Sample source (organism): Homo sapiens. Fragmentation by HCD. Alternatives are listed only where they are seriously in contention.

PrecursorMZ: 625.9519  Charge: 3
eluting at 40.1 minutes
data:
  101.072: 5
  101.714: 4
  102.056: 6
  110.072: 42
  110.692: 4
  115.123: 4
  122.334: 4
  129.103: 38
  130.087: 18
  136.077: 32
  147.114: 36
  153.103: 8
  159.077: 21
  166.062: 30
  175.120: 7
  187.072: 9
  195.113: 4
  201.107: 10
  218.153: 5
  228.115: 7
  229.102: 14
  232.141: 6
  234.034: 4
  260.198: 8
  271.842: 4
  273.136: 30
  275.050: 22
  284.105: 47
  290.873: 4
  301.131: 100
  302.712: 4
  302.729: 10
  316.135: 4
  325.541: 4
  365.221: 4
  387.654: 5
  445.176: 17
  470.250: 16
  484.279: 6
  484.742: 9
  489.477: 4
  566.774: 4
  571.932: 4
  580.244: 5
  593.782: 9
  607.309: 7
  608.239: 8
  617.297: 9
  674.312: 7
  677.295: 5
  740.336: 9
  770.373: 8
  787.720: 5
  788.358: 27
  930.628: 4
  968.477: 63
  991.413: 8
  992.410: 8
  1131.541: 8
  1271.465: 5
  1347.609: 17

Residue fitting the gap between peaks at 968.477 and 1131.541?
Delta = 163.064; match: tyrosine (Y) (residue mass 163.063).

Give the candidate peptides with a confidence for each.
YHPMSEYPTYHTHGR
ID confidence: near certain

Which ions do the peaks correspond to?
175.120 [y1 +R], 232.141 [y2 +G], 470.250 [y4 +TH], 607.309 [y5 +H], 770.373 [y6 +Y], 968.477 [y8 +PT], 484.742 [y8^2], 1131.541 [y9 +Y], 1347.609 [y11 +SE], 674.312 [y11^2], 788.358 [y13^2 +PM], 301.131 [b2 +YH], 273.136 [a2], 201.107 [int. PM-CO], 229.102 [int. PM], 316.135 [int. PMS], 445.176 [int. PMSE], 608.239 [int. PMSEY], 102.056 [Imm-E], 110.072 [Imm-H], 136.077 [Imm-Y]